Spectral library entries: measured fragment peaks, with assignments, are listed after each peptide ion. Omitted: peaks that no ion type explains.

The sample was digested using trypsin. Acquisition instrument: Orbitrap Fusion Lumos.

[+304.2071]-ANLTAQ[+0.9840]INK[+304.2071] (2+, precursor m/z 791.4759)
305.214 85 whole tag
348.258 27 a1
376.252 78 b1
451.319 92 y1
490.296 67 b2
565.363 93 y2
575.385 20 a3
603.382 46 b3
678.448 44 y3
704.425 62 b4
775.466 42 b5
782.476 31 precursor-H2O²⁺
807.494 39 y4
878.531 41 y5
904.504 100 b6
979.571 73 y6
1017.594 36 b7
1131.632 23 b8
1206.702 33 y8
Probability correct: 0.99

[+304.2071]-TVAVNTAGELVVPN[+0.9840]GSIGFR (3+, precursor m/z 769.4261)
175.118 12 y1
216.098 6 NT internal
305.214 10 whole tag
359.156 7 TAGE internal
424.716 17 y8²⁺
505.330 12 b2
576.366 51 b3
636.345 63 y6
675.435 55 b4
751.372 44 y7
789.475 36 b5
830.417 10 y8-H2O
831.405 13 y8-NH3
848.423 100 y8
890.526 13 b6
947.493 13 y9
961.562 11 b7
1046.566 17 y10
1147.630 22 b9
1345.703 8 y13
Probability correct: 0.98